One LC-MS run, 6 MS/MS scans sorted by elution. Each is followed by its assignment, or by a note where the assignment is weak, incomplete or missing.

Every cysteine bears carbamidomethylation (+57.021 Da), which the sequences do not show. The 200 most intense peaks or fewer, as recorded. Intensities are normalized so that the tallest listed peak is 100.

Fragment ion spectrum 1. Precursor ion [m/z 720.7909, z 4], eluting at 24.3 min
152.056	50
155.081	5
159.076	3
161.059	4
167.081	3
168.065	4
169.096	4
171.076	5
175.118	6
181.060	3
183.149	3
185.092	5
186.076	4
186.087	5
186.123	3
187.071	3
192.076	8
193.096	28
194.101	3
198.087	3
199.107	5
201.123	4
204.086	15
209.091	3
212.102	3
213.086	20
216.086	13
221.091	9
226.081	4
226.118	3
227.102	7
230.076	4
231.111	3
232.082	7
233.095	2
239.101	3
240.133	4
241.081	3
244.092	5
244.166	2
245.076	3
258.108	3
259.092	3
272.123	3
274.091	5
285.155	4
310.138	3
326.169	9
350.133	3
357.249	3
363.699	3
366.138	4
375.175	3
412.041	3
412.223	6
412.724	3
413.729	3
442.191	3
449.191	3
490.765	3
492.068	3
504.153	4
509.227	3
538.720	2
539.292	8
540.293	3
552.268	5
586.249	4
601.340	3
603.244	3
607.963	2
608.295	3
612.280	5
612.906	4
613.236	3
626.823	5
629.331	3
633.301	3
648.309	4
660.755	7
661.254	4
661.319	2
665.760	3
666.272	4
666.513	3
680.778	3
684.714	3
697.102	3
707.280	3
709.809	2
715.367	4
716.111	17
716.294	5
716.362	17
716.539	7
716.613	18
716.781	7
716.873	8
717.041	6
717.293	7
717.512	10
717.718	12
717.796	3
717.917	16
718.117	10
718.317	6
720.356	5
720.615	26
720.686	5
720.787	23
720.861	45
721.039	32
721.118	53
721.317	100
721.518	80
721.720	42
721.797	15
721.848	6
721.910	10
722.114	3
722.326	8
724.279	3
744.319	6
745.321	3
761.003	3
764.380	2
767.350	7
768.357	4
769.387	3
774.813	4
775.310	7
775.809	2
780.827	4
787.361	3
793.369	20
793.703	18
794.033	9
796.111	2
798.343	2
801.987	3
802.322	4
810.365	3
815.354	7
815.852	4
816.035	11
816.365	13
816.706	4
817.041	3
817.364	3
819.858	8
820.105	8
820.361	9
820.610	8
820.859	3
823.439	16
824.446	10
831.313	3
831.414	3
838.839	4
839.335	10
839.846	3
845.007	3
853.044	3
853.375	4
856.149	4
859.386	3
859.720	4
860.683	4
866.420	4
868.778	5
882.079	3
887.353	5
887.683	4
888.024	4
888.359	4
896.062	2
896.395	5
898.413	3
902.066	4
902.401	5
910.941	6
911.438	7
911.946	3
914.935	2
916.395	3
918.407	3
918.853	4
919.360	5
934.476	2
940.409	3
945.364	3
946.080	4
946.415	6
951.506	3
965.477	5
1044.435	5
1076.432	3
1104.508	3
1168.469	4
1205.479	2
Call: GYEQSEHNVCQDIDECTAGTHNCR
Confidence: 0.99
Runners-up: -
Elemental formula: C112H170N38O46S3 | Explained intensity: 15% | Peptide ends: one end was not made by the enzyme
Annotated peaks: 175.118 y1, 193.096 a2, 194.101 a2 iso1, 221.091 b2, 350.133 b3, 449.191 y3, 538.720 y9 2+, 586.249 y4, 603.244 y10 2+, 612.906 y15 3+, 613.236 y15 3+ iso1, 660.755 y11 2+, 661.254 y11 2+ iso1, 717.293 y12 2+, 717.796 y12 2+ iso1, 720.787 precursor 4+, 721.039 precursor 4+ iso1, 724.279 b12 2+, 744.319 y6, 745.321 y6 iso1, 774.813 y13 2+, 775.310 y13 2+ iso1, 775.809 y13 2+ iso2, 780.827 b13 2+, 815.354 y7, 838.839 y14 2+, 887.353 y22 3+, 887.683 y22 3+ iso1, 888.024 y22 3+ iso2, 888.359 y22 3+ iso3, 916.395 y8, 918.853 y15 2+, 919.360 y15 2+ iso1, 945.364 b8, 1044.435 b9, 1076.432 y9, 1205.479 y10

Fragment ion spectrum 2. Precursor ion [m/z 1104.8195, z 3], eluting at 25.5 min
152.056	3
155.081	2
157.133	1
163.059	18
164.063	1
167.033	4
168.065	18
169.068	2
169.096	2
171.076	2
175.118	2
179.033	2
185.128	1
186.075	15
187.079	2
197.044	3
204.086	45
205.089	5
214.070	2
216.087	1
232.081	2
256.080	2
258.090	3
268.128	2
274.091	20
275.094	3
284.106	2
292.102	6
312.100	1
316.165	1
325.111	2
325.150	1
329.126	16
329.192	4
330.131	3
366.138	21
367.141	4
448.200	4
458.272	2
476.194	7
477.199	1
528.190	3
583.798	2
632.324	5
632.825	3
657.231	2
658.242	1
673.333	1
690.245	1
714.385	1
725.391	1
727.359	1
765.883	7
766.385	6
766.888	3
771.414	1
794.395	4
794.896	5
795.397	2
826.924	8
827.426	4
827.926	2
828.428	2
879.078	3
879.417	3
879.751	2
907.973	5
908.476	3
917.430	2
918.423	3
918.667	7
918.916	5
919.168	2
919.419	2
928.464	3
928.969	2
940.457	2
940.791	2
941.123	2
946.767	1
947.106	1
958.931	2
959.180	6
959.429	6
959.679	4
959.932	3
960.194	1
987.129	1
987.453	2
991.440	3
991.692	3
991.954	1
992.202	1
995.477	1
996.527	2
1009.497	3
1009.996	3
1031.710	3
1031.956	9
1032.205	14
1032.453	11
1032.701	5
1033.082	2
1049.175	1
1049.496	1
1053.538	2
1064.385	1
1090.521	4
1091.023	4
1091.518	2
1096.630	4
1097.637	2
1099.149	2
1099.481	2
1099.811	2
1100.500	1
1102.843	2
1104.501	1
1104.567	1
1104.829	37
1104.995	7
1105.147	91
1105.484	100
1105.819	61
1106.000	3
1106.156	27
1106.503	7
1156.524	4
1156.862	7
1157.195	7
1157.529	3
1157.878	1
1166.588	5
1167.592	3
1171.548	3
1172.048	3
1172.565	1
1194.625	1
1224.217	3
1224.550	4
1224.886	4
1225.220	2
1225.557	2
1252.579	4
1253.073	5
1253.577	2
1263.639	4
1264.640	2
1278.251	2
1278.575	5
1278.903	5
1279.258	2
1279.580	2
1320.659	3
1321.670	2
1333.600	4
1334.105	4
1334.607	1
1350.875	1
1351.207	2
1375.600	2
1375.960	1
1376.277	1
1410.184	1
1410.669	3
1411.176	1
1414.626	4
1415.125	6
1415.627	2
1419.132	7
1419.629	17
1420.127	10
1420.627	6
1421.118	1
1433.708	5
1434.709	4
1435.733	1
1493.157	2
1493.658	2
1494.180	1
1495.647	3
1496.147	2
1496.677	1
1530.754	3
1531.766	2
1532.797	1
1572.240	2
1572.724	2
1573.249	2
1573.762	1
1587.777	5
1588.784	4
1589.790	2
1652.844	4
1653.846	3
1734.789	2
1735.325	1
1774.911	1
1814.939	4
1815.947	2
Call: CPAFPNSCTCTQDSVGPP[+15.9949]GPP[+15.9949]GP[+15.9949]AGGP[+15.9949]GAKGPR
Confidence: 0.30
Runners-up: CPAFPNSCTCTQDSVGPP[+15.9949]GPP[+15.9949]GPAGGP[+15.9949]GAKGP[+15.9949]R (prob. 0.10); other (prob. 0.60)
Annotated peaks (top candidate): 175.118 y1, 258.090 b2, 329.126 b3, 329.192 y3, 330.131 b3 iso1, 448.200 a4, 476.194 b4, 477.199 b4 iso1, 583.798 y13 2+, 632.324 y14 2+, 632.825 y14 2+ iso1, 765.883 y17 2+, 766.385 y17 2+ iso1, 766.888 y17 2+ iso2, 794.395 y18 2+, 794.896 y18 2+ iso1, 795.397 y18 2+ iso2, 996.527 y11, 1053.538 y12, 1099.149 precursor-NH3 3+, 1099.481 precursor-NH3 3+ iso1, 1099.811 precursor-NH3 3+ iso2, 1166.588 y13, 1167.592 y13 iso1, 1263.639 y14, 1264.640 y14 iso1, 1320.659 y15, 1321.670 y15 iso1, 1419.132 y29 2+, 1419.629 y29 2+ iso1, 1420.127 y29 2+ iso2, 1420.627 y29 2+ iso3, 1433.708 y16, 1434.709 y16 iso1, 1530.754 y17, 1531.766 y17 iso1, 1587.777 y18, 1588.784 y18 iso1, 1589.790 y18 iso2

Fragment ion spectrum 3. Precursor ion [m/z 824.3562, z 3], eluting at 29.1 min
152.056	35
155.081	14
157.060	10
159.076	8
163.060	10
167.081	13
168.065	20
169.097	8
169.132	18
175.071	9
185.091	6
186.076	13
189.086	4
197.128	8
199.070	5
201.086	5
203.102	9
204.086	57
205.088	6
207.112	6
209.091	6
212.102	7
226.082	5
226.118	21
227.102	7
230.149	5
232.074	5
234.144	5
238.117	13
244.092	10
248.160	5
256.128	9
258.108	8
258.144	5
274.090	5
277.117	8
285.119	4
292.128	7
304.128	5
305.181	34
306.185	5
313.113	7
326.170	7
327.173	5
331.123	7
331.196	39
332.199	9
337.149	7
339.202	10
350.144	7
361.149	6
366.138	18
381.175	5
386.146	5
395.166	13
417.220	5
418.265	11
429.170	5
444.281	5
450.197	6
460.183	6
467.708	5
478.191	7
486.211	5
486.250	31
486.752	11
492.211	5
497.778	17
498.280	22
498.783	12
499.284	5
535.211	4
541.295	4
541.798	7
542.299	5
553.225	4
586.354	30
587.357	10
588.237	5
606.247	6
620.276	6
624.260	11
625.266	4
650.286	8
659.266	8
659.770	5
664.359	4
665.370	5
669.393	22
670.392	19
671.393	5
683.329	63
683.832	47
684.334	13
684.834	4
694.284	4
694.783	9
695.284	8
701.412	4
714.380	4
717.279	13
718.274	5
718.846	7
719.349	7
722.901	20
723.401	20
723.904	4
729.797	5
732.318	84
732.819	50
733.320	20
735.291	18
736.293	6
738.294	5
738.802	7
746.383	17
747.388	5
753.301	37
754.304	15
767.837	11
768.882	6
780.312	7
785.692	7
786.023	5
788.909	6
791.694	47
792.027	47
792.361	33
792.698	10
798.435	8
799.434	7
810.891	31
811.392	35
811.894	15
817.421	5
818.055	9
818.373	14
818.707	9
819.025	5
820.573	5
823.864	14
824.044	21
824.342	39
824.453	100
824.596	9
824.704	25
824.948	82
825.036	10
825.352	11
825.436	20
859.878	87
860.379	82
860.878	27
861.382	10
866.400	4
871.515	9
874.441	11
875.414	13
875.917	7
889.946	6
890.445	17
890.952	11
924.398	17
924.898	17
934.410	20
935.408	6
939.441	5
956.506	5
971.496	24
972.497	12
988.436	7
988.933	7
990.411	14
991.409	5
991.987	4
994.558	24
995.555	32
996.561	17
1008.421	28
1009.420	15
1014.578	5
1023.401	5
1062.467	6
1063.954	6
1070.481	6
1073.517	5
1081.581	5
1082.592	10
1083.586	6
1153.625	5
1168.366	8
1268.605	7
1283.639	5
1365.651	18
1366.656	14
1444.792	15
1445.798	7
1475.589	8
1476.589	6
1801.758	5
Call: SSSSFGAEPSAPGGGGS[+79.9663]PGACPALGTK
Confidence: 0.99
Runners-up: -
Elemental formula: C99H156N29O41PS | Explained intensity: 51% | Peptide ends: one end was not made by the enzyme
Annotated peaks: 155.081 PG internal, 157.060 b2-H2O, 159.076 SA internal, 167.081 PS-H2O internal, 169.097 AP internal, 175.071 b2, 185.091 PS internal, 201.086 AE internal, 209.091 EP-H2O internal, 212.102 PGG internal, 226.118 APG internal, 227.102 EP internal, 230.149 y2-H2O, 232.074 AC internal, 238.117 PSA-H2O internal, 244.092 b3-H2O, 248.160 y2, 256.128 PSA internal, 258.108 GAE internal, 292.128 SFG internal, 305.181 y3, 306.185 y3 iso1, 331.123 b4-H2O, 339.202 PALG internal, 386.146 PGAC internal, 418.265 y4, 478.191 b5-H2O, 486.250 y10 2+, 486.752 y10 2+ iso1, 535.211 b6-H2O, 553.225 b6, 586.354 y6, 587.357 y6 iso1, 606.247 b7-H2O, 624.260 b7, 625.266 b7 iso1, 683.329 y16-H3PO4 2+, 683.832 y16-H3PO4 2+ iso1, 684.334 y16-H3PO4 2+ iso2, 684.834 y16-H3PO4 2+ iso3, 718.846 y17-H3PO4 2+, 719.349 y17-H3PO4 2+ iso1, 732.318 y16 2+, 732.819 y16 2+ iso1, 733.320 y16 2+ iso2, 735.291 b8-H2O, 736.293 b8-H2O iso1, 746.383 y7, 747.388 y7 iso1, 753.301 b8, 754.304 b8 iso1, 767.837 y17 2+, 791.694 precursor-H3PO4 3+, 792.027 precursor-H3PO4 3+ iso1, 792.361 precursor-H3PO4 3+ iso2, 792.698 precursor-H3PO4 3+ iso3, 810.891 y19-H3PO4 2+, 811.392 y19-H3PO4 2+ iso1, 811.894 y19-H3PO4 2+ iso2, 817.421 y8, 859.878 y19 2+, 860.379 y19 2+ iso1, 860.878 y19 2+ iso2, 861.382 y19 2+ iso3, 874.441 y9, 875.414 y20-H3PO4 2+, 875.917 y20-H3PO4 2+ iso1, 924.398 y20 2+, 924.898 y20 2+ iso1, 939.441 y22-H3PO4 2+, 971.496 y10, 972.497 y10 iso1, 988.436 y22 2+, 988.933 y22 2+ iso1, 990.411 b11-H2O, 991.409 b11-H2O iso1, 1008.421 b11, 1009.420 b11 iso1, 1268.605 y15-H3PO4, 1365.651 y16-H3PO4, 1366.656 y16-H3PO4 iso1

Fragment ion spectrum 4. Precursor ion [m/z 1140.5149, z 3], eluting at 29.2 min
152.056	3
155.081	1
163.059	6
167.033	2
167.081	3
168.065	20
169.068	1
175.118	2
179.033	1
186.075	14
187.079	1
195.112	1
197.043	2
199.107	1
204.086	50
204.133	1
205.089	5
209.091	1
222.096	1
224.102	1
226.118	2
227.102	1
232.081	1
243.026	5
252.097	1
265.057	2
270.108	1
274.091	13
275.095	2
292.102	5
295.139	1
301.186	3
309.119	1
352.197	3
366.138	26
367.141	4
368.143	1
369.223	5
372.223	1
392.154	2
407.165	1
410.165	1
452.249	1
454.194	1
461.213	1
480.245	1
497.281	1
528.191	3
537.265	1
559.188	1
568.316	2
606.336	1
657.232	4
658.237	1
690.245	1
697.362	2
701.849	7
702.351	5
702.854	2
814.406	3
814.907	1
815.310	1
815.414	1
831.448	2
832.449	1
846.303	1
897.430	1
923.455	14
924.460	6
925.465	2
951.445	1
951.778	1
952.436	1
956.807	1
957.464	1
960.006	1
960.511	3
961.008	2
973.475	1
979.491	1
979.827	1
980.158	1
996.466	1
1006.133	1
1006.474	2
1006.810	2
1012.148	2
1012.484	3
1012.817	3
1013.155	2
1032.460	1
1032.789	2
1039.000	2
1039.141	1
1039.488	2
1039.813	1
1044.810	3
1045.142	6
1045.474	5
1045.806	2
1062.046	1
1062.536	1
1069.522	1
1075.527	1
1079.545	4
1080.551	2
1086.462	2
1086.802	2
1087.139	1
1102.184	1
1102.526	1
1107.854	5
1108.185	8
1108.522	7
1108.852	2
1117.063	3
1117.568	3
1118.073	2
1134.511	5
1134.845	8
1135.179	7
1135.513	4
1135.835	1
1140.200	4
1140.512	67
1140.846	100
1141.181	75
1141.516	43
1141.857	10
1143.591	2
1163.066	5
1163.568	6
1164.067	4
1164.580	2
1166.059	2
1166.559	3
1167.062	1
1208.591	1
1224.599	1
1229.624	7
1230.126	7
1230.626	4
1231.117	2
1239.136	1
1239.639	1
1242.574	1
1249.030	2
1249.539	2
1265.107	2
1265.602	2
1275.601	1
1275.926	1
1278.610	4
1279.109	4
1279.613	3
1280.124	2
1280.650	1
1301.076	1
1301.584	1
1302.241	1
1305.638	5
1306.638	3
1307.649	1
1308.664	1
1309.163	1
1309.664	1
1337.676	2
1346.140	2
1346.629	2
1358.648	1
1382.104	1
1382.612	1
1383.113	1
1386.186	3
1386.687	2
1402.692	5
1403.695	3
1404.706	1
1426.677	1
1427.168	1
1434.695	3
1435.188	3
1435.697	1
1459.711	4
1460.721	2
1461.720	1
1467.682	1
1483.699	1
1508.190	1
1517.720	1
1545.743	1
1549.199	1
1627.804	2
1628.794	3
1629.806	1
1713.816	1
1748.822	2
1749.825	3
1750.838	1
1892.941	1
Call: GTEPS[+79.9663]PGGTPQPSRPVS[+79.9663]PAGPPEGVPEEAQPPR
Confidence: 0.85
Runners-up: GTEPS[+79.9663]PGGTPQPS[+79.9663]RPVSPAGPPEGVPEEAQPPR (prob. 0.10)
Elemental formula: C140H221N41O55P2 | Explained intensity: 60%
Annotated peaks (top candidate): 175.118 y1, 226.118 PAG internal, 270.108 b3-H2O, 352.197 y3-NH3, 369.223 y3, 454.194 b5-H3PO4, 480.245 PPEGV internal, 497.281 y4, 568.316 y5, 697.362 y6, 701.849 y13 2+, 702.351 y13 2+ iso1, 702.854 y13 2+ iso2, 814.406 y16 2+, 814.907 y16 2+ iso1, 815.414 y16 2+ iso2, 846.303 b9-H2O, 923.455 y8, 924.460 y8 iso1, 925.465 y8 iso2, 1044.810 y30 3+, 1045.142 y30 3+ iso1, 1045.474 y30 3+ iso2, 1045.806 y30 3+ iso3, 1079.545 y10, 1080.551 y10 iso1, 1107.854 precursor-H3PO4 3+, 1108.185 precursor-H3PO4 3+ iso1, 1108.522 precursor-H3PO4 3+ iso2, 1108.852 precursor-H3PO4 3+ iso3, 1117.063 y22-H3PO4 2+, 1117.568 y22-H3PO4 2+ iso1, 1118.073 y22-H3PO4 2+ iso2, 1134.511 precursor-H2O 3+, 1134.845 precursor-H2O 3+ iso1, 1135.179 precursor-H2O 3+ iso2, 1135.513 precursor-H2O 3+ iso3, 1140.512 precursor 3+, 1140.846 precursor 3+ iso1, 1141.181 precursor 3+ iso2, 1141.516 precursor 3+ iso3, 1166.059 y22 2+, 1166.559 y22 2+ iso1, 1167.062 y22 2+ iso2, 1208.591 y11, 1229.624 y24-H3PO4 2+, 1230.126 y24-H3PO4 2+ iso1, 1230.626 y24-H3PO4 2+ iso2, 1231.117 y24-H3PO4 2+ iso3, 1249.030 b25 2+, 1249.539 b25 2+ iso1, 1278.610 y24 2+, 1279.109 y24 2+ iso1, 1279.613 y24 2+ iso2, 1280.124 y24 2+ iso3, 1305.638 y12, 1306.638 y12 iso1, 1307.649 y12 iso2, 1308.664 y26-H3PO4 2+, 1309.163 y26-H3PO4 2+ iso1, 1309.664 y26-H3PO4 2+ iso2, 1402.692 y13, 1403.695 y13 iso1, 1404.706 y13 iso2, 1434.695 y28 2+, 1435.188 y28 2+ iso1, 1435.697 y28 2+ iso2, 1459.711 y14, 1460.721 y14 iso1, 1461.720 y14 iso2, 1517.720 y30-H3PO4 2+, 1627.804 y16, 1628.794 y16 iso1, 1629.806 y16 iso2, 1892.941 y19-H3PO4

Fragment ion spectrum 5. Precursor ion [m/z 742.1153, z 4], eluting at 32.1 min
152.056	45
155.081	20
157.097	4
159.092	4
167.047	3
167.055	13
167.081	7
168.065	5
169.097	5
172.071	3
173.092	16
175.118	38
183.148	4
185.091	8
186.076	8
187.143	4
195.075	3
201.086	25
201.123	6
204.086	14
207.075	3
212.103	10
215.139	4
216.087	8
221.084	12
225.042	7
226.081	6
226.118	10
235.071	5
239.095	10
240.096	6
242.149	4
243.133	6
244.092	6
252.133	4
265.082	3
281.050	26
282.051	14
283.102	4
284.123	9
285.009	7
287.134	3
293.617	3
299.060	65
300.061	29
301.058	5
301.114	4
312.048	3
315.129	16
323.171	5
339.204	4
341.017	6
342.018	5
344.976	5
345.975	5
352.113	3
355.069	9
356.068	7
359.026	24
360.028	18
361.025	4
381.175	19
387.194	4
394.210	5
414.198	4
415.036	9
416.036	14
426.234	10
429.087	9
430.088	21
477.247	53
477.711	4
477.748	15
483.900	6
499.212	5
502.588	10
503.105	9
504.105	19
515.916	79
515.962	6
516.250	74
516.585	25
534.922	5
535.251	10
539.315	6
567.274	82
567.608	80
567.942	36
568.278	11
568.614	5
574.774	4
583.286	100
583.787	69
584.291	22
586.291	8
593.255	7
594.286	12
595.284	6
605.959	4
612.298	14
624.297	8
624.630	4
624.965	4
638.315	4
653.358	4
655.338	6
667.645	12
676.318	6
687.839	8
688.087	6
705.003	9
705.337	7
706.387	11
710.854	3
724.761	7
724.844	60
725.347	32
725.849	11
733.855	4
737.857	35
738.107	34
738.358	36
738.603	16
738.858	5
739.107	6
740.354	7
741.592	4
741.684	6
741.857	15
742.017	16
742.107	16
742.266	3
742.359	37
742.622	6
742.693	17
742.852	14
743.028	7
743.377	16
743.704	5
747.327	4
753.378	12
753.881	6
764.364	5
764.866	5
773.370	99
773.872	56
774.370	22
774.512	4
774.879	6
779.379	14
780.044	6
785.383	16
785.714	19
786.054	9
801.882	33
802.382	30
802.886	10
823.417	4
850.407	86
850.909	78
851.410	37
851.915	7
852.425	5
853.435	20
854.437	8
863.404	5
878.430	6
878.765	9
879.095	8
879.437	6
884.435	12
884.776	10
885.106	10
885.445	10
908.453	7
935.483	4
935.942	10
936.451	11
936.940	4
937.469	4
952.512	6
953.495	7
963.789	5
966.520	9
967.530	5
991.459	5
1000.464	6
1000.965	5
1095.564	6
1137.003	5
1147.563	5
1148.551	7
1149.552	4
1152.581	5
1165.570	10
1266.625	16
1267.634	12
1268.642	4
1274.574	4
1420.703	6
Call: AENPSIQLLEGNPGPPADPDGGPRPQADR
Confidence: 0.99
Runners-up: -
Elemental formula: C125H197N39O45 | Explained intensity: 70% | Peptide ends: one end was not made by the enzyme
Annotated peaks: 155.081 PG internal, 157.097 PS-CO internal, 167.081 PS-H2O internal, 169.097 PA internal, 172.071 GN internal, 173.092 a2, 175.118 y1, 185.091 PS internal, 201.086 b2, 201.123 SI internal, 212.103 NP internal, 215.139 LE-CO internal, 226.081 EN-H2O internal, 226.118 PQ internal, 242.149 IQ internal, 243.133 LE internal, 244.092 EN internal, 252.133 PGP internal, 283.102 EGN-H2O internal, 284.123 PAD internal, 287.134 a3, 301.114 EGN internal, 315.129 b3, 323.171 GPPA internal, 381.175 PPAD internal, 414.198 LEGN internal, 426.234 PSIQ internal, 477.247 y9 2+, 477.748 y9 2+ iso1, 499.212 b5, 515.916 y15 3+, 516.250 y15 3+ iso1, 516.585 y15 3+ iso2, 534.922 y16 3+, 535.251 PGPPAD internal, 539.315 PSIQL internal, 567.274 y17 3+, 567.608 y17 3+ iso1, 567.942 y17 3+ iso2, 568.278 y17 3+ iso3, 574.774 y11-NH3 2+, 583.286 y11 2+, 583.787 y11 2+ iso1, 584.291 y11 2+ iso2, 586.291 y5, 593.255 PPADPD internal, 594.286 b6-H2O, 595.284 b6-H2O iso1, 612.298 b6, 624.297 y19 3+, 624.630 y19 3+ iso1, 624.965 y19 3+ iso2, 676.318 y13 2+, 705.003 y21 3+, 705.337 y21 3+ iso1, 724.844 y14 2+, 725.347 y14 2+ iso1, 725.849 y14 2+ iso2, 737.857 precursor-NH3 4+, 738.107 precursor-NH3 4+ iso1, 738.358 precursor-NH3 4+ iso2, 738.603 precursor-NH3 4+ iso3, 740.354 b7, 742.107 precursor 4+, 742.359 precursor 4+ iso1, 764.364 y15-H2O 2+, 764.866 y15-H2O 2+ iso1, 773.370 y15 2+, 773.872 y15 2+ iso1, 774.370 y15 2+ iso2, 785.383 y23 3+, 785.714 y23 3+ iso1, 786.054 y23 3+ iso2, 801.882 y16 2+, 802.382 y16 2+ iso1, 802.886 y16 2+ iso2, 850.407 y17 2+, 850.909 y17 2+ iso1, 851.410 y17 2+ iso2, 851.915 y17 2+ iso3, 853.435 b8, 854.437 b8 iso1, 884.435 y26 3+, 884.776 y26 3+ iso1, 885.106 y26 3+ iso2, 885.445 y26 3+ iso3, 935.483 y9-H2O, 935.942 y19 2+, 936.451 y19 2+ iso1, 953.495 y9, 966.520 b9, 967.530 b9 iso1, 991.459 y20-H2O 2+, 1000.464 y20 2+, 1000.965 y20 2+ iso1, 1095.564 b10, 1147.563 y11-H2O, 1152.581 b11, 1165.570 y11, 1266.625 b12, 1267.634 b12 iso1, 1268.642 b12 iso2, 1420.703 b14

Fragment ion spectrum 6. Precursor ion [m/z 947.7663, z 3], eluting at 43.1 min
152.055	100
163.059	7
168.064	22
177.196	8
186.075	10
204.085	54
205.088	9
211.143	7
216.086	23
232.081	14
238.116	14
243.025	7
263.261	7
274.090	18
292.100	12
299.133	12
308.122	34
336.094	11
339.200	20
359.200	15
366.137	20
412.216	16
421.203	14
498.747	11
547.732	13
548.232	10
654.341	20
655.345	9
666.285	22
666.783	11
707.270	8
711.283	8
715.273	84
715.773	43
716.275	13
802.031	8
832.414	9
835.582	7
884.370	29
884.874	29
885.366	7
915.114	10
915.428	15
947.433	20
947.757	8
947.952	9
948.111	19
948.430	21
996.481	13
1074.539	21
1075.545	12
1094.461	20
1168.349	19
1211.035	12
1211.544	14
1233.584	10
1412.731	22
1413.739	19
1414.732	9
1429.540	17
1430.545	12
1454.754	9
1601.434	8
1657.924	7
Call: SGYIPSNILEPLQPGT[+79.9663]PGTQGQS[+79.9663]PSR
Confidence: 0.85
Runners-up: other (prob. 0.15)
Elemental formula: C116H187N33O46P2 | Explained intensity: 55%
Annotated peaks: 211.143 IP internal, 299.133 PSN internal, 308.122 b3, 336.094 PGT[+79.9663] internal, 339.200 PLQ internal, 359.200 y3, 412.216 IPSN internal, 421.203 b4, 498.747 y10-H3PO4 2+, 547.732 y10 2+, 548.232 y10 2+ iso1, 654.341 PSNILE internal, 655.345 PSNILE internal iso1, 666.285 y13-H3PO4 2+, 666.783 y13-H3PO4 2+ iso1, 711.283 y6, 715.273 y13 2+, 715.773 y13 2+ iso1, 716.275 y13 2+ iso2, 832.414 b8, 884.370 y16 2+, 884.874 y16 2+ iso1, 947.757 precursor 3+, 996.481 y10-H3PO4, 1074.539 b10, 1075.545 b10 iso1, 1094.461 y10, 1211.035 y22 2+, 1211.544 y22 2+ iso1, 1412.731 b13, 1413.739 b13 iso1, 1414.732 b13 iso2, 1429.540 y13, 1430.545 y13 iso1

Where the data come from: Protein digestion was performed with trypsin. Ion dissociation was performed by HCD.